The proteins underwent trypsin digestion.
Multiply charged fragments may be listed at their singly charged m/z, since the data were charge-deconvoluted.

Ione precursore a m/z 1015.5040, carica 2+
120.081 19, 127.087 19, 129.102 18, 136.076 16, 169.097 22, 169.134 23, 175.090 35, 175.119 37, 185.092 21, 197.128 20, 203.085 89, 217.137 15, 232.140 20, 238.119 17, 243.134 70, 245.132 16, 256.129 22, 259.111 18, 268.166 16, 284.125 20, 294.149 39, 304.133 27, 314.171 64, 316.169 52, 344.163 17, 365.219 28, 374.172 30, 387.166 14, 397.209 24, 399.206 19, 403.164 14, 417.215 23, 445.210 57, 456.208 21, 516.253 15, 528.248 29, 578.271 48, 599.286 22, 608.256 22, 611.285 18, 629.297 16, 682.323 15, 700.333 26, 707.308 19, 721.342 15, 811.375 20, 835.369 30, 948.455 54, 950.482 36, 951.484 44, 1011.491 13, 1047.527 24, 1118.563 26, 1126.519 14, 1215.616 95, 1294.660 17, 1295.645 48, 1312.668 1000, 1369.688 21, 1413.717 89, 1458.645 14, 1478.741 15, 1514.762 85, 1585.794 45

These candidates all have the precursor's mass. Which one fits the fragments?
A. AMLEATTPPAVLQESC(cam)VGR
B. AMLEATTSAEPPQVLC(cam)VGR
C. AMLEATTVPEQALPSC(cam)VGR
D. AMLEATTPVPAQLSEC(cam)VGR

Which one? A, AMLEATTPPAVLQESC(cam)VGR. Matched b and y ions by option: 17 for A, 10 for B, 11 for C and 13 for D.

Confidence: 99%
What each peak is:
| m/z | ion |
|---|---|
| 169.097 | internal-PA |
| 175.090 | a2 |
| 175.119 | y1 |
| 203.085 | b2 |
| 217.137 | internal-ML-28 |
| 232.140 | y2 |
| 243.134 | internal-LE |
| 245.132 | internal-ML |
| 268.166 | internal-PAV |
| 314.171 | internal-LEA |
| 316.169 | b3 |
| 365.219 | internal-PPAV |
| 374.172 | internal-MLE |
| 397.209 | internal-TTPP |
| 417.215 | a4 |
| 445.210 | b4 |
| 516.253 | b5 |
| 578.271 | y5 |
| 599.286 | b6-18 |
| 700.333 | b7-18 |
| 707.308 | y6 |
| 835.369 | y7 |
| 948.455 | y8 |
| 1047.527 | y9 |
| 1118.563 | y10 |
| 1215.616 | y11 |
| 1294.660 | y12-18 |
| 1295.645 | y12-17 |
| 1312.668 | y12 |
| 1413.717 | y13 |
| 1514.762 | y14 |
| 1585.794 | y15 |